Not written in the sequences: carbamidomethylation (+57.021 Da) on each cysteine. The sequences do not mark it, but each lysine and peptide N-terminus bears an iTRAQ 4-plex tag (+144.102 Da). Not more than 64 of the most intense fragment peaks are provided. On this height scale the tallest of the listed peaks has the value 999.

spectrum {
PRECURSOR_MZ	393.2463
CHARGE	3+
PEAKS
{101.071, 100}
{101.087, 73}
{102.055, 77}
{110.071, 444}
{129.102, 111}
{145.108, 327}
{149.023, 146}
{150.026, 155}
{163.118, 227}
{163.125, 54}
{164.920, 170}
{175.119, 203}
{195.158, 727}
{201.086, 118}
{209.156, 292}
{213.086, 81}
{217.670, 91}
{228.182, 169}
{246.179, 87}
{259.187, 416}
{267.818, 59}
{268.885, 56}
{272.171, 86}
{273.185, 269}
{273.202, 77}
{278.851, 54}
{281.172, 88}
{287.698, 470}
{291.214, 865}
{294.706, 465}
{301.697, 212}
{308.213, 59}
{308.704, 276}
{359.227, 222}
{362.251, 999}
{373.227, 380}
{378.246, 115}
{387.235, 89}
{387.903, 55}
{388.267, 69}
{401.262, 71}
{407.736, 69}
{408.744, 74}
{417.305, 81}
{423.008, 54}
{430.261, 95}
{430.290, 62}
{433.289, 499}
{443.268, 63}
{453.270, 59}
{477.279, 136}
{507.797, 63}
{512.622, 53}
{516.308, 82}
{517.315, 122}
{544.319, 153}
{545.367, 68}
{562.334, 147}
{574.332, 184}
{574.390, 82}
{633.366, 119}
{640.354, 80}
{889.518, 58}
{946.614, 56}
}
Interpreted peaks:
| m/z | ion |
|---|---|
| 362.251 | y2 |
| 291.214 | y1 |
| 433.289 | y3 |
| 373.227 | b4^2 |
| 145.108 | tag ion |
| 209.156 | b1^2 |
| 308.704 | b3^2 |
| 273.185 | b2^2 |
| 544.319 | y4-H2O |
| 562.334 | y4 |
| 633.366 | y5 |
| 101.071 | imm(Q) |
| 417.305 | b1 |
| 273.202 | y1-H2O |
| 102.055 | imm(E) |
| 408.744 | b5^2 |
| 545.367 | b2 |
Best hit: KQAEAAK - 99%
Modified residues: only the fixed ones | Calculated monoisotopic mass: 1176.7192 Da | Precursor mass error: -1.8 ppm | Order taken from the database: none

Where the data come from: Source organism: Mus musculus. Sample conditions: material: sperm; itraq mix: Cmtm4 knockout and wild type. Proteolysis was carried out with trypsin. The mass spectrometer used for acquisition was Q Exactive.